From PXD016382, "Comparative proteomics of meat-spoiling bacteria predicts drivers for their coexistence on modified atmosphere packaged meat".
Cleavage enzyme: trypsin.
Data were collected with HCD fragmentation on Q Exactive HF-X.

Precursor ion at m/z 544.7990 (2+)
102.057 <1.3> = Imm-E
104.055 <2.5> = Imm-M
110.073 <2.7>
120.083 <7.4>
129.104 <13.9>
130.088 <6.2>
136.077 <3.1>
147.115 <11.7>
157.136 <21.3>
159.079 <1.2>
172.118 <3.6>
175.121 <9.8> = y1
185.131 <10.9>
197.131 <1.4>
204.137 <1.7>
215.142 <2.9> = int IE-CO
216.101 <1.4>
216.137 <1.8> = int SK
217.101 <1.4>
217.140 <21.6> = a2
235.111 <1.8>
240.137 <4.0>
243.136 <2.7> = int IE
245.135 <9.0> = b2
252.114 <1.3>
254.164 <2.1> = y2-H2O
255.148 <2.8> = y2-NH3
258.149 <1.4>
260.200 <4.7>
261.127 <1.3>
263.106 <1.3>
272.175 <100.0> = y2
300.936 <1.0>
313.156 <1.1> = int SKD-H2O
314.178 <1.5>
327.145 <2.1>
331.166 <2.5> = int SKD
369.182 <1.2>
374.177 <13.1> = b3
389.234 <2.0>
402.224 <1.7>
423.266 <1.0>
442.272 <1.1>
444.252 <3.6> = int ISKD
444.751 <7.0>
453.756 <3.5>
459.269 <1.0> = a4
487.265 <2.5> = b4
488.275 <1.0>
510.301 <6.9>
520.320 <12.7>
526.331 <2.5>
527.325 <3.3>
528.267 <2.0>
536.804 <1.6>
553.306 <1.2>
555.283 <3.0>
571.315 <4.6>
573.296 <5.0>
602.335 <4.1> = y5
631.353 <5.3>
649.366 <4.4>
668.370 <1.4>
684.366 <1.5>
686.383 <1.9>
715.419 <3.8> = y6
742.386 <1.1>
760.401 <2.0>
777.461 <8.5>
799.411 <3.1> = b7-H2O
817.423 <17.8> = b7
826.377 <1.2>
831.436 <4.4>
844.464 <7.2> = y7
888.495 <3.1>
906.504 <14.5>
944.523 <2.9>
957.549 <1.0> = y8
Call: MIEISKDPR (very strong)
Elemental formula: C46H81N13O15S | Error: +12.7 ppm | Order not fixed by the main ion series: S5-D7